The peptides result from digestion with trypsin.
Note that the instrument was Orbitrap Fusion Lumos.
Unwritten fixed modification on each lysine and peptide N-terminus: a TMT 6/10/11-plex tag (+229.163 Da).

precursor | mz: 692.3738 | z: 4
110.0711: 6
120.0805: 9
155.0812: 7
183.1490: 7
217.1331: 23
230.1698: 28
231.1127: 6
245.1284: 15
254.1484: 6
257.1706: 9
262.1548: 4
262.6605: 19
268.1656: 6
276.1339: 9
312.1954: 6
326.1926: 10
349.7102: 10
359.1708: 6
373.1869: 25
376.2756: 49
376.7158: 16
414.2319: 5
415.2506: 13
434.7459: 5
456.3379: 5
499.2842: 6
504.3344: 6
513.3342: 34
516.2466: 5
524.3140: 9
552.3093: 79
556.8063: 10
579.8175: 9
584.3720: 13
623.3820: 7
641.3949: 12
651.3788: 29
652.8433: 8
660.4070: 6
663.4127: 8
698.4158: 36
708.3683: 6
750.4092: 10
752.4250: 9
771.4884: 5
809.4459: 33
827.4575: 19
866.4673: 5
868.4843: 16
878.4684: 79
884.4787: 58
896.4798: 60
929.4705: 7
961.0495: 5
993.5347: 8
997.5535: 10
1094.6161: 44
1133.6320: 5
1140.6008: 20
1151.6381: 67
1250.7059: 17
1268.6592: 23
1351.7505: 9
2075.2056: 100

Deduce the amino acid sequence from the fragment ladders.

The precursor at m/z 692.3738 with charge 4+ has a neutral mass of 2765.466 Da.

Reading the y ions from the C-terminus, with water plus a proton (19.018) as the start:
y1 376.2756: +357.2578 = K(+229.16)
y2 513.3342: +137.0586 = H
y3 584.3720: +71.0378 = A
y4 641.3949: +57.0229 = G
y5 698.4158: +57.0209 = G
y6 827.4575: +129.0417 = E
y7 884.4787: +57.0212 = G
y9 1094.6161: +210.1374 = a gap that may be L/I + P (this step gives no order)
y10 1151.6381: +57.0220 = G
y11 1250.7059: +99.0678 = V
y12 1351.7505: +101.0446 = T
From the last y ion up to MH+: 1414.72 = an unresolved gap

For the b series, read from the N-terminus and start from a proton (1.007):
b2 415.2506: +414.2433 = a gap that may be A + N, or G + Q, after taking off the terminal +229.16 (this step gives no order)
b3 552.3093: +137.0587 = H
b4 651.3788: +99.0695 = V
b5 752.4250: +101.0462 = T
b6 809.4459: +57.0209 = G
b7 896.4798: +87.0339 = S
b8 993.5347: +97.0549 = P
b9 1140.6008: +147.0661 = F
b10 1268.6592: +128.0584 = Q

Joining the ladders at b 1268.6592 and y 1351.7505: 147.07 = F

Together the steps give [414.2433 Da]HVTGSPFQFTVG[210.1374 Da]GEGGAHK, with each open stretch written as its mass.

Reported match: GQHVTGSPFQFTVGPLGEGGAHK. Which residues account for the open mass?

414.2433 Da is [+229.1629]-GQ, whose residues add up to 414.243.
210.1374 Da is PL, whose residues add up to 210.137.
Whole peptide: calculated 2765.465 Da, measured 2765.466.

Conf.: firm
Matched peaks: {"110.07": "imm(H)", "120.08": "imm(F)", "155.08": "GP internal", "217.13": "PF-CO internal", "230.17": "tag ion", "245.13": "PF internal", "254.15": "VGP internal", "257.17": "y2^2", "268.17": "GPL internal", "276.13": "FQ internal", "326.19": "b4^2", "349.71": "y5^2", "373.19": "PFQ internal", "376.28": "y1", "376.72": "b5^2", "414.23": "y6^2", "415.25": "b2", "499.28": "y8^2", "513.33": "y2", "524.31": "a3", "552.31": "b3", "584.37": "y3", "623.38": "y4-H2O", "641.39": "y4", "651.38": "b4", "698.42": "y5", "708.37": "b11^2", "752.43": "b5", "809.45": "b6", "827.46": "y6", "866.47": "y7-H2O", "868.48": "a7", "878.47": "b7-H2O", "884.48": "y7", "896.48": "b7", "993.53": "b8", "1094.62": "y9", "1133.63": "y10-H2O", "1140.60": "b9", "1151.64": "y10", "1250.71": "y11", "1268.66": "b10", "1351.75": "y12"}